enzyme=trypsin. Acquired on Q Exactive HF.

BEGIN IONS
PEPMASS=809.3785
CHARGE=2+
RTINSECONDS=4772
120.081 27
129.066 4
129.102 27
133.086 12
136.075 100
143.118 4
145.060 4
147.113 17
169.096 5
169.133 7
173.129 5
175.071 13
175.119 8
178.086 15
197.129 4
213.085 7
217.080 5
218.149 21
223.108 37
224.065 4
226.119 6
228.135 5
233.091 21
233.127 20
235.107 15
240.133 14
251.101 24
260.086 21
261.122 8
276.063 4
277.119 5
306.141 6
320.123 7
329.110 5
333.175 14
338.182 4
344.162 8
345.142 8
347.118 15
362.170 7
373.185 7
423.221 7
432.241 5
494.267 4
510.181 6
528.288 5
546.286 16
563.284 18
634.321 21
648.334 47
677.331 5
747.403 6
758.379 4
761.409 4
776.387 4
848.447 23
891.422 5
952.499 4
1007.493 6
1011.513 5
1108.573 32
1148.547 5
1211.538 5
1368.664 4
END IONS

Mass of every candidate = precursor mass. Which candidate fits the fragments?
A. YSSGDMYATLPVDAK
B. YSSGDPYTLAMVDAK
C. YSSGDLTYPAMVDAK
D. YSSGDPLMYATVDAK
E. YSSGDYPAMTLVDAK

B; YSSGDPYTLAMVDAK.

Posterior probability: 99%
Labelled peaks: 147.113 is y(1) +K, 218.149 is y(2) +A, 333.175 is y(3) +D, 432.241 is y(4) +V, 563.284 is y(5) +M, 634.321 is y(6) +A, 747.403 is y(7) +L, 848.447 is y(8) +T, 1011.513 is y(9) +Y, 1108.573 is y(10) +P, 251.101 is b(2) +YS, 510.181 is b(5) +SGD, 129.102 is y(1)-H2O, 233.091 is b(2)-H2O, 320.123 is b(3)-H2O, 223.108 is a(2), 145.060 is int(SG), 175.071 is int(SS), 213.085 is int(DP), 233.127 is int(PY-CO), 260.086 is int(SGD), 261.122 is int(PY), 344.162 is int(PYT-H2O), 347.118 is int(SSGD), 362.170 is int(PYT), 546.286 is int(PYTLA), 677.331 is int(PYTLAM), 136.075 is immonium Y